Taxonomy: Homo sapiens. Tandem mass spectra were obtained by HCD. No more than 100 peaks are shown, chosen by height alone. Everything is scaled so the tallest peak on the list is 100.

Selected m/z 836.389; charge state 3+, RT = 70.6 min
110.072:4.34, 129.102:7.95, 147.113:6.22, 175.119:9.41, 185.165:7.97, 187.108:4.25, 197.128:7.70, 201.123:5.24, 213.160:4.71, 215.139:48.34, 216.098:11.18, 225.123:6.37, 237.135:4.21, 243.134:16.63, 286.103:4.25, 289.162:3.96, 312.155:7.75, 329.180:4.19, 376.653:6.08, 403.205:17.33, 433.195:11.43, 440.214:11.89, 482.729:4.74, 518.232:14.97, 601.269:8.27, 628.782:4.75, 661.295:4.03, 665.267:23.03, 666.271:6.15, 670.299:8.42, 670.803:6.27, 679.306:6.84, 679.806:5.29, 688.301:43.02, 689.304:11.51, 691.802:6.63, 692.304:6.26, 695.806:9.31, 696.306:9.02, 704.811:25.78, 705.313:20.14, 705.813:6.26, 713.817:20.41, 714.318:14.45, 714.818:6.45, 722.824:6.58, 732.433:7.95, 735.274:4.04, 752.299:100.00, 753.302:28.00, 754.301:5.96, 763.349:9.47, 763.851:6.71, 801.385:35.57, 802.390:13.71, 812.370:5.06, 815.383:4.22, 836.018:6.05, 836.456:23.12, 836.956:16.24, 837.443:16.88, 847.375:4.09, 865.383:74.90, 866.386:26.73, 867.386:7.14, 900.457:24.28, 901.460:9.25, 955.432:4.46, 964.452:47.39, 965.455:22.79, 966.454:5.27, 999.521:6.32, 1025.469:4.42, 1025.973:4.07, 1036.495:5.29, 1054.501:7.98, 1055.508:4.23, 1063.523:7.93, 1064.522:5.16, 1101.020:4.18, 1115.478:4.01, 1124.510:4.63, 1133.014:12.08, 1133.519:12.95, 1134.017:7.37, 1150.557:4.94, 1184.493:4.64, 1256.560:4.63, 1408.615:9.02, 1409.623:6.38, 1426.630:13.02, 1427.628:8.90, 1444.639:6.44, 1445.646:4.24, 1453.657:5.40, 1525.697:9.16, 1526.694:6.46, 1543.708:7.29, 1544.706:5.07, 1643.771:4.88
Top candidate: ELSQMQTHVSDTSVVLSM(ox)DNNR, confident, 99%
Modifications: oxidation on M18; Chemical formula: C100H167N31O40S2; Theoretical neutral mass: 2506.1428 Da; Bond coverage: 15 of 21; Stretches of unproven order: E1-L2, S3-Q4, M5-H8, S10-D11
What each peak is:
- 752.30: y6
- 865.38: y7
- 215.14: a2
- 964.45: y8
- 688.30: y6-CH4SO
- 801.39: y7-CH4SO
- 753.30: y6 isotope
- 866.39: y7 isotope
- 900.46: y8-CH4SO
- 665.27: y5
- 965.46: y8 isotope
- 713.82: b13-H2O(2+)
- 403.21: y3
- 243.13: b2
- 518.23: y4
- 714.32: b13-H2O(2+) isotope
- 802.39: y7-CH4SO isotope
- 1426.63: b13-H2O
- 1133.52: y20(2+) isotope
- 1133.01: y20(2+)
- 440.21: b4-H2O
- 689.30: y6-CH4SO isotope
- 433.20: y7(2+)
- 216.10: int. SQ
- 763.35: b14-H2O(2+)
- 175.12: y1
- 901.46: y8-CH4SO isotope
- 1525.70: b14-H2O
- 1427.63: b13-H2O isotope
- 670.30: b12-H2O(2+)
- 601.27: y5-CH4SO
- 1054.50: b9
- 185.17: int. VL-CO
- 1063.52: y9
- 312.16: b3-H2O
- 1134.02: y20(2+) 2nd isotope
- 1543.71: b14
- 867.39: y7 2nd isotope
- 679.31: b12(2+)
- 763.85: b14-H2O(2+) isotope
- 722.82: b13(2+)
- 1526.69: b14-H2O isotope
- 714.82: b13-H2O(2+) 2nd isotope
- 1444.64: b13
- 225.12: b2-H2O
- 999.52: y9-CH4SO
- 670.80: b12-H2O(2+) isotope
- 666.27: y5 isotope
- 376.65: y6(2+)
- 754.30: y6 2nd isotope
- 1453.66: y13
- 679.81: b12(2+) isotope
- 1036.50: b9-H2O
- 966.45: y8 2nd isotope
- 201.12: int. LS
- 1064.52: y9 isotope
- 1544.71: b14 isotope
- 1150.56: y10
- 628.78: b11(2+)
- 482.73: y8(2+)
- 213.16: int. VL
- 1256.56: b11
- 1124.51: b10-NH3
- 955.43: b8
- 1025.47: y18(2+)
- 110.07: immonium H
- 187.11: int. VS
- 1445.65: b13 isotope
- 1055.51: b9 isotope
- 237.14: int. HV
- 329.18: int. LSQ
- 1101.02: y20-CH4SO(2+)
- 847.38: y7-H2O
- 1025.97: y18(2+) isotope
- 735.27: y6-NH3
- 289.16: y2